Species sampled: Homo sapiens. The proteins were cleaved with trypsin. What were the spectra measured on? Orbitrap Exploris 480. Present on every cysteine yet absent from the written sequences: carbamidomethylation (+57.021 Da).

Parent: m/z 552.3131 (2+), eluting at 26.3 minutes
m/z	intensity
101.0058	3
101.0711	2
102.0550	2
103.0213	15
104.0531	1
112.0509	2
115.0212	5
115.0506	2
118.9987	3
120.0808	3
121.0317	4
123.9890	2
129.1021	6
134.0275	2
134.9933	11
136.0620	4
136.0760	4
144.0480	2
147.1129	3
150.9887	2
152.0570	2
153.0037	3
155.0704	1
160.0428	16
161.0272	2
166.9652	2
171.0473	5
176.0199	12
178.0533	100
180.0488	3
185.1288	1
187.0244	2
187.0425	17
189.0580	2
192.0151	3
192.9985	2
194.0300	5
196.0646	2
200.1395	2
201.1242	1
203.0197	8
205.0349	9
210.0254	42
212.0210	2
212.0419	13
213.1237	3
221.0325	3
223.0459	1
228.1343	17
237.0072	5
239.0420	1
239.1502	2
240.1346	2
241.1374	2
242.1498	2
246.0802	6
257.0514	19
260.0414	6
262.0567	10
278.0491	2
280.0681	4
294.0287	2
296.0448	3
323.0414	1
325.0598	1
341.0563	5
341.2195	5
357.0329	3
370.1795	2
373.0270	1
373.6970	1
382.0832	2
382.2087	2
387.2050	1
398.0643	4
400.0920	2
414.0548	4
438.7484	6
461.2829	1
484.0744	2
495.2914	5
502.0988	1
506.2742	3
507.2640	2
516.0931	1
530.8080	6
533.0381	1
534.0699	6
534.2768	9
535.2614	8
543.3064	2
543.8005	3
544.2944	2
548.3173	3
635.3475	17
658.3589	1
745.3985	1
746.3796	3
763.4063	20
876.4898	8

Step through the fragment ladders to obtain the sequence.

The neutral mass calculated from the precursor m/z 552.3131 and charge 2+ is 1102.612 Da.

y series, read from the C-terminus, beginning at water plus a proton (19.018):
y1 147.1129: +128.0951 = K
y(n) 461.2829: +314.1700 = perhaps K + W (order unknown)
y(n) 548.3173: +87.0344 = S
y(n) 635.3475: +87.0302 = S
y(n) 763.4063: +128.0588 = Q
y(n) 876.4898: +113.0835 = L/I
Going from the last y ion to the whole peptide (MH+): 227.13 = perhaps A + R, or L/I + N, or Q + V (order unknown)

b series, N-terminal residue first, counted from a proton (1.007):
b(n) 115.0506: +114.0433 = tentatively N, or G + G
b(n) 228.1343: +113.0837 = L/I
b(n) 341.2195: +113.0852 = L/I

So far the sequence reads {114.0433}LLQSS{314.1700}K, with masses in place of the unread parts. Read L as L or I.

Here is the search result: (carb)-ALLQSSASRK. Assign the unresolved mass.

114.0433 Da is (carb)-A, whose residues add up to 114.043.
314.1700 Da is ASR, whose residues add up to 314.170.
Calculated mass 1102.609 Da; observed 1102.612 Da.

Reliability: 85%
Labelled peaks: 101.07 Q immonium, 115.05 b1, 129.10 y1-H2O, 147.11 y1, 200.14 a2, 228.13 b2, 341.22 b3, 373.70 y7-NH3²⁺, 382.21 y7²⁺, 438.75 y8²⁺, 461.28 y4, 495.29 y9²⁺, 543.31 parent-H2O²⁺, 543.80 parent-NH3²⁺, 548.32 y5, 635.35 y6, 745.40 y7-H2O, 746.38 y7-NH3, 763.41 y7, 876.49 y8